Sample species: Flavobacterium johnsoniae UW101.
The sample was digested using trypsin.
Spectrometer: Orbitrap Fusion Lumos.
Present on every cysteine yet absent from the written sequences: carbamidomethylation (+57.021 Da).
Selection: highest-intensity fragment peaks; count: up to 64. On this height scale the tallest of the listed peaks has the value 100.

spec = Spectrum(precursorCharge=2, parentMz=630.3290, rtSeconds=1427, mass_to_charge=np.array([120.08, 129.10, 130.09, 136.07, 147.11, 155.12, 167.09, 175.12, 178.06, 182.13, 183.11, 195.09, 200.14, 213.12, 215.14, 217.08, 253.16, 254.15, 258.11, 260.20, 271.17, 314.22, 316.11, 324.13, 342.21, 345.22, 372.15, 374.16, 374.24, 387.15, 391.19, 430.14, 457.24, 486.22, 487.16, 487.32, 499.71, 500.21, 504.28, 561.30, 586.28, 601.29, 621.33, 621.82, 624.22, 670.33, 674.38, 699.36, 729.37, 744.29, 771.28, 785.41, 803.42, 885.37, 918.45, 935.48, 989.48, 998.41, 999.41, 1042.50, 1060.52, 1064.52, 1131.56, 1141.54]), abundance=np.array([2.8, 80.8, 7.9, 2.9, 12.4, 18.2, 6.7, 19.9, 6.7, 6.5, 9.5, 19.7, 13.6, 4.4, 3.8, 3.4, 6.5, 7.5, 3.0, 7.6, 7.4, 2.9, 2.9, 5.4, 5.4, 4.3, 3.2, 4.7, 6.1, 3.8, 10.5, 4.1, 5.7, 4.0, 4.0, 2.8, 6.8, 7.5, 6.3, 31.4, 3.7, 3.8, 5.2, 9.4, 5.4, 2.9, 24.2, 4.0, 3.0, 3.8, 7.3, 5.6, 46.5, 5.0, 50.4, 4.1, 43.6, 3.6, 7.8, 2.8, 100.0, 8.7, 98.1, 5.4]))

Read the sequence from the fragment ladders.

Since the precursor at m/z 630.3290 has charge 2+, its neutral mass is 1258.643 Da.

Start at 19.018 (water plus a proton) and follow the y series from the C-terminus:
y1 175.12: +156.10 = R
y3 391.19: +216.07 = maybe D + T, or E + S; order not shown
y4 504.28: +113.09 = L/I
y5 561.30: +57.02 = G
y6 674.38: +113.08 = L/I
y7 803.42: +129.04 = E
y8 918.45: +115.03 = D
y9 989.48: +71.03 = A
y10 1060.52: +71.04 = A
y11 1131.56: +71.04 = A
Gap from the last y ion to MH+: 128.09 = K

b ladder as read from the N-terminus, with a proton (1.007) as the base:
b2 200.14: +199.13 = maybe A + K; order not shown
b3 271.17: +71.03 = A
b4 342.21: +71.04 = A
b5 457.24: +115.03 = D
b6 586.28: +129.04 = E
b7 699.36: +113.08 = L/I

That gives KAAADELGL(216.07 Da)R; these steps do not settle the rest. Each L may be isoleucine.

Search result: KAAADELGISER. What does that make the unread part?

SE weighs 216.075, for the gap of 216.07.
The whole peptide comes to 1258.652 Da, against 1258.643 measured.

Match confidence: 0.99
Fragment matches: 175.12 = y1 | 182.13 = b2-18 | 183.11 = b2-17 | 200.14 = b2 | 217.08 = int. SE | 253.16 = b3-18 | 254.15 = b3-17 | 258.11 = int. AAD | 271.17 = b3 | 314.22 = a4 | 316.11 = int. ADE | 342.21 = b4 | 374.16 = y3-17 | 387.15 = int. AADE | 391.19 = y3 | 457.24 = b5 | 504.28 = y4 | 561.30 = y5 | 586.28 = b6 | 621.33 = precursor-18^2+ | 621.82 = precursor-17^2+ | 674.38 = y6 | 699.36 = b7 | 785.41 = y7-18 | 803.42 = y7 | 918.45 = y8 | 989.48 = y9 | 1060.52 = y10 | 1131.56 = y11